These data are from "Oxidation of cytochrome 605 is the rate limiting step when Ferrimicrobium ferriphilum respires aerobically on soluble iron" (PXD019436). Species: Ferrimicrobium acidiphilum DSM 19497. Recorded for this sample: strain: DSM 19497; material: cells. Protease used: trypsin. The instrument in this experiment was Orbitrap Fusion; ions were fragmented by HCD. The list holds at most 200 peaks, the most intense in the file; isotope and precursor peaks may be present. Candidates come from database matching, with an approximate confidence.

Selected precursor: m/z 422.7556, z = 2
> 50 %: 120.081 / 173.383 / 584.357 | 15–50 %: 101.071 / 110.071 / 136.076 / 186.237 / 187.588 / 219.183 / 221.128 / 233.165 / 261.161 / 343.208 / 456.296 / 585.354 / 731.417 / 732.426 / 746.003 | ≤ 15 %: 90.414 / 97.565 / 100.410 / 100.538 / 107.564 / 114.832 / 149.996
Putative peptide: LFQLPAR
Confidence in the match: 98%
Modified residues: none
Monoisotopic mass: 843.4967 Da
Precursor mass error: -0.0 ppm
Matched intensity: 59%
Bonds covered: 4 of 6
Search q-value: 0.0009
Protein match: Tyrosine phenol-lyase (tpl, A0A0D8FQH8)
Species: Ferrimicrobium acidiphilum
Termini: one end was not made by the enzyme
Order not fixed by the main ion series: P5-R7
Fragment annotation:
| m/z | ion |
|---|---|
| 101.071 | immonium Q |
| 120.081 | immonium F |
| 233.165 | a2 |
| 261.161 | b2 |
| 343.208 | y3 |
| 456.296 | y4 |
| 584.357 | y5 |
| 731.417 | y6 |
| 732.426 | y6 isotope |